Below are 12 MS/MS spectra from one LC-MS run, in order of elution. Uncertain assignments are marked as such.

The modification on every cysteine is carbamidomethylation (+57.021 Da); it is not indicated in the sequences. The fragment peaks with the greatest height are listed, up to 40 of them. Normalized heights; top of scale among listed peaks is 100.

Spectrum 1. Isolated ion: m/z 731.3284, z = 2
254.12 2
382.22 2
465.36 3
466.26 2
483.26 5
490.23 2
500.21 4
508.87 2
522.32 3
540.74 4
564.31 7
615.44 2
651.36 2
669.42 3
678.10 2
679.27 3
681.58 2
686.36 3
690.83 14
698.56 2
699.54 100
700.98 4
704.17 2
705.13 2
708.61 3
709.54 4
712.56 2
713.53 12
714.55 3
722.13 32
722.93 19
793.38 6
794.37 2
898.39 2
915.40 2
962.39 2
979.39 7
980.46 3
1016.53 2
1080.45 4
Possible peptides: {"VD(-h2o)GQTGENDM(ox)NKR": 0.80}
Matched peaks: {"564.31": "y4", "679.27": "y5", "793.38": "y6", "979.39": "y8", "1080.45": "y9", "540.74": "y9^2+", "254.12": "b3", "382.22": "b4", "483.26": "b5", "669.42": "b7", "898.39": "b9", "465.36": "b5-H2O", "522.32": "b6-H2O", "722.13": "precursor-H2O^2+", "794.37": "y6 M+1", "980.46": "y8 M+1"}

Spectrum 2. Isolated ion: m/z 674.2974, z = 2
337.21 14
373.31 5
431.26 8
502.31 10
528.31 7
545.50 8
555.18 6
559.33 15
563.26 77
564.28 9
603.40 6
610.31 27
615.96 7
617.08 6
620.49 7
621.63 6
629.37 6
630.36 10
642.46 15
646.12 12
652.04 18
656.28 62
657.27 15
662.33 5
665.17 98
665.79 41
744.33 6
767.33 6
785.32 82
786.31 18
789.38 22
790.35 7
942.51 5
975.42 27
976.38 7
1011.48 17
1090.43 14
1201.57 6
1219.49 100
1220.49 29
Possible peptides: no confident match

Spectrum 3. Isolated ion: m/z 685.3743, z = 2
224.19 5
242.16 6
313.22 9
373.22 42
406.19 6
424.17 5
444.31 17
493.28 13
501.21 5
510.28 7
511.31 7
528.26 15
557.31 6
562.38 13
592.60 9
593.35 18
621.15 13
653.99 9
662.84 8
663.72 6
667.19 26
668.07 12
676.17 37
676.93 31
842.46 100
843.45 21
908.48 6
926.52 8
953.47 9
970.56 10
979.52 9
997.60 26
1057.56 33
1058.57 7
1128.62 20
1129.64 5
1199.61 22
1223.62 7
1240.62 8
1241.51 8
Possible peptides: {"(ac)-KAASQPTSLAPEK": 0.85}
Theoretical neutral mass: 1368.7249 Da
Error: +6.7 ppm
Matched peaks: {"373.22": "y3", "444.31": "y4", "557.31": "y5", "842.46": "y8", "970.56": "y9", "1057.56": "y10", "1128.62": "y11", "1199.61": "y12", "242.16": "b2", "313.22": "b3", "528.26": "b5", "926.52": "b9", "997.60": "b10", "1223.62": "b12", "953.47": "y9-NH3", "224.19": "b2-H2O", "510.28": "b5-H2O", "908.48": "b9-H2O", "979.52": "b10-H2O", "676.17": "precursor-H2O^2+", "843.45": "y8 M+1", "1058.57": "y10 M+1", "1129.64": "y11 M+1"}

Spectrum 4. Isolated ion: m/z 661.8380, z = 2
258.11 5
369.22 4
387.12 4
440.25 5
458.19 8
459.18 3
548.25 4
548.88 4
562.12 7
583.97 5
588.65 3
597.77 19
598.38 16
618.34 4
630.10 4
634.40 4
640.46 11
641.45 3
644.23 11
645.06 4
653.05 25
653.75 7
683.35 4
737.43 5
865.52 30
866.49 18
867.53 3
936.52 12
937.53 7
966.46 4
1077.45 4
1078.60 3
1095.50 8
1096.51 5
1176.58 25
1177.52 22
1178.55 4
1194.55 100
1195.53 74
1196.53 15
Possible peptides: no confident match

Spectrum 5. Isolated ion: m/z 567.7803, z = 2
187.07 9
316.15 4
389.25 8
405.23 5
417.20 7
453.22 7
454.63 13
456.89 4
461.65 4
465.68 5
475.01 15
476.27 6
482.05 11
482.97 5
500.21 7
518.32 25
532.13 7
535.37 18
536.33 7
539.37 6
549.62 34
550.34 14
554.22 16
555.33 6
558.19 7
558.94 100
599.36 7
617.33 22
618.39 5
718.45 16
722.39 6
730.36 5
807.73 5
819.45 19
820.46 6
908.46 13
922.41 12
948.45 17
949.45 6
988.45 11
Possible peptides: {"GEETTVEEIK": 0.90}
Theoretical neutral mass: 1133.5452 Da
Error: +0.7 ppm
Matched peaks: {"389.25": "y3", "518.32": "y4", "718.45": "y6", "819.45": "y7", "948.45": "y8", "475.01": "y8^2+", "539.37": "y9^2+", "187.07": "b2", "316.15": "b3", "417.20": "b4", "988.45": "b9", "617.33": "y5 or b6", "558.94": "precursor-H2O^2+", "820.46": "y7 M+1", "949.45": "y8 M+1"}

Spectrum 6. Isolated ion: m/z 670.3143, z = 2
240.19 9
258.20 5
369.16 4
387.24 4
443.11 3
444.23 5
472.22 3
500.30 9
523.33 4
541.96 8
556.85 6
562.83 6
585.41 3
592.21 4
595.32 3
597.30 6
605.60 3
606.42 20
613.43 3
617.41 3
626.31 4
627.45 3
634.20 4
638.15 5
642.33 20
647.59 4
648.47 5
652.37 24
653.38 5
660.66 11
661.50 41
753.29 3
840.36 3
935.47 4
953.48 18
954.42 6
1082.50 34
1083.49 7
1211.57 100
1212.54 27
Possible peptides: no peptide assigned

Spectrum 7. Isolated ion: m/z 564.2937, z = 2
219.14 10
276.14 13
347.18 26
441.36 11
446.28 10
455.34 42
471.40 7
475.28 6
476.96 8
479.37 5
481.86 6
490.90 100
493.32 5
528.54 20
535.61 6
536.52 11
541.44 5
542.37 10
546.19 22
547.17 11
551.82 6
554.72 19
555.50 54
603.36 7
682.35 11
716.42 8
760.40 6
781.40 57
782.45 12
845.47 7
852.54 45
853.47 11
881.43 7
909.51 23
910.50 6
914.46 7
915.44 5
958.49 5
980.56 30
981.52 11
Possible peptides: {"RPLDEAVAGAE": 0.99}
Theoretical neutral mass: 1126.5619 Da
Error: +9.7 ppm
Matched peaks: {"219.14": "y2", "276.14": "y3", "347.18": "y4", "446.28": "y5", "682.35": "b6", "781.40": "b7", "852.54": "b8", "909.51": "b9", "455.34": "b9^2+", "980.56": "b10", "490.90": "b10^2+", "881.43": "a9", "555.50": "precursor-H2O^2+", "782.45": "b7 M+1", "853.47": "b8 M+1", "910.50": "b9 M+1", "981.52": "b10 M+1"}

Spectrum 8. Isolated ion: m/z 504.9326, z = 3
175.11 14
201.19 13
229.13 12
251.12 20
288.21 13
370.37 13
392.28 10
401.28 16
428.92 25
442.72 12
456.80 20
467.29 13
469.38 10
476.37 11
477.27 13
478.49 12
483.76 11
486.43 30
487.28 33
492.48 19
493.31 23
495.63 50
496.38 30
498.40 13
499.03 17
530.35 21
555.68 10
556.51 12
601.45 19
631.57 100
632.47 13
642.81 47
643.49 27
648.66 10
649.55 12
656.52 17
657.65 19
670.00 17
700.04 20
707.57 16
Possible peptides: {"VVD(-h2o)RDSEEAEIIR": 0.30, "VVDRD(-h2o)SEEAEIIR": 0.25, "VVDRDS(-h2o)EEAEIIR": 0.15, "VVDRDSE(-h2o)EAEIIR": 0.15}
Matched peaks, taking the likeliest candidate: {"175.11": "y1", "288.21": "y2", "401.28": "y3", "530.35": "y4", "601.45": "y5", "707.57": "y12^2+", "392.28": "b7^2+", "456.80": "b8^2+", "492.48": "b9^2+", "670.00": "b12^2+", "499.03": "precursor-H2O^3+"}

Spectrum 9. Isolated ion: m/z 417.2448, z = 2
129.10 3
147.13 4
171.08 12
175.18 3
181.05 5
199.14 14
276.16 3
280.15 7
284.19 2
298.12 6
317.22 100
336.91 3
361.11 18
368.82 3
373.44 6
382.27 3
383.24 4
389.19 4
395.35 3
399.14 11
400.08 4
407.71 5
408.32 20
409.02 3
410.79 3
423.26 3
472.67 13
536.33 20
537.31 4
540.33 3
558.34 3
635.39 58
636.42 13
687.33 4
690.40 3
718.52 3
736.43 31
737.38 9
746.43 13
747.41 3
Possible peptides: {"PTVLFEK": 0.99}
Theoretical neutral mass: 832.4695 Da
Error: +6.7 ppm
Matched peaks: {"147.13": "y1", "276.16": "y2", "423.26": "y3", "536.33": "y4", "635.39": "y5", "736.43": "y6", "368.82": "y6^2+", "199.14": "b2", "298.12": "b3", "558.34": "b5", "687.33": "b6", "129.10": "y1-H2O", "718.52": "y6-H2O", "181.05": "b2-H2O", "280.15": "b3-H2O", "540.33": "b5-H2O", "171.08": "a2", "383.24": "a4", "408.32": "precursor-H2O^2+", "537.31": "y4 M+1", "636.42": "y5 M+1", "737.38": "y6 M+1"}

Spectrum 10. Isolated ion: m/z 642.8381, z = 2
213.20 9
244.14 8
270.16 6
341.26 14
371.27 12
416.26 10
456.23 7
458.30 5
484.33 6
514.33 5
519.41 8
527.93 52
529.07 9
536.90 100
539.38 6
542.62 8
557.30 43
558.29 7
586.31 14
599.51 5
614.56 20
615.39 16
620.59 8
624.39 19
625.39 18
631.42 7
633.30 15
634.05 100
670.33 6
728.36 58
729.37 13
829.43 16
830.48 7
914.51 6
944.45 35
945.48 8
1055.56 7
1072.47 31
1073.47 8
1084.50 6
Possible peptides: {"LVQDTPFLTGHG": 0.99}
Theoretical neutral mass: 1283.6510 Da
Error: +8.3 ppm
Matched peaks: {"270.16": "y3", "371.27": "y4", "484.33": "y5", "631.42": "y6", "728.36": "y7", "829.43": "y8", "944.45": "y9", "1072.47": "y10", "536.90": "y10^2+", "586.31": "y11^2+", "341.26": "b3", "456.23": "b4", "557.30": "b5", "914.51": "b8", "527.93": "y10-H2O^2+", "539.38": "b5-H2O", "213.20": "b2 or y2", "634.05": "precursor-H2O^2+", "558.29": "b5 M+1", "729.37": "y7 M+1", "830.48": "y8 M+1", "945.48": "y9 M+1", "1073.47": "y10 M+1"}

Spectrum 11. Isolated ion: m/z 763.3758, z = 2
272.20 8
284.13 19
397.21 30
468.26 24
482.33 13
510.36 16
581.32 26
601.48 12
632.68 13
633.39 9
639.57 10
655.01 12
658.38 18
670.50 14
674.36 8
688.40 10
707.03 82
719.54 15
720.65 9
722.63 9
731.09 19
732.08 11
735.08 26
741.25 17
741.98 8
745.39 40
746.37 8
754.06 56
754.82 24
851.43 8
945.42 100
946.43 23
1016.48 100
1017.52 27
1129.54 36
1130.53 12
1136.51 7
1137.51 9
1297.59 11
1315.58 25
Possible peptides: {"IPWIAPECVED(-h2o)SK": 0.40, "IPWIAPECVEDS(-h2o)K": 0.25, "IPWIAPECVE(-h2o)DSK": 0.20}
Matched peaks, taking the likeliest candidate: {"945.42": "y8", "1016.48": "y9", "1129.54": "y10", "1315.58": "y11", "658.38": "y11^2+", "707.03": "y12^2+", "397.21": "b3", "510.36": "b4", "581.32": "b5", "1297.59": "y11-H2O", "482.33": "a4", "754.06": "precursor-H2O^2+", "946.43": "y8 M+1", "1017.52": "y9 M+1", "1130.53": "y10 M+1"}

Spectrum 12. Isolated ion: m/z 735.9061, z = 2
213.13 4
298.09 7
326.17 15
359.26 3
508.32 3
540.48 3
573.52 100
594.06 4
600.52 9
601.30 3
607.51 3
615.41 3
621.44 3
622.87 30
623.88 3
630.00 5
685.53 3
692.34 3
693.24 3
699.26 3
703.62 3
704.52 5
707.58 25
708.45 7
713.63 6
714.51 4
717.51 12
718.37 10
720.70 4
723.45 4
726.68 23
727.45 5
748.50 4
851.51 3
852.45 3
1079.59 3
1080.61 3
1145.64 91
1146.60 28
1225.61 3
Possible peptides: {"(+26)-DALPSNVEFLLAR": 0.85}
Theoretical neutral mass: 1469.7878 Da
Error: +6.7 ppm
Matched peaks: {"359.26": "y3", "748.50": "y6", "1145.64": "y10", "573.52": "y10^2+", "630.00": "y11^2+", "213.13": "b2", "326.17": "b3", "723.45": "b7", "852.45": "b8", "1225.61": "b11", "298.09": "a3", "726.68": "precursor-H2O^2+", "1146.60": "y10 M+1"}

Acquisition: Synthetic tryptic peptides representing human proteins were made in pools of about 1,000 peptides and measured by LC-MS/MS. Runs differ by peptide pool and by fragmentation method (HCD, CID, ETD, EThCD), to build a spectral library for deep-learning spectrum prediction. Run on Orbitrap Fusion ETD, fragmented with CID. Fragment m/z values are accurate only to about 0.5. Origin: chemical peptide synthesis.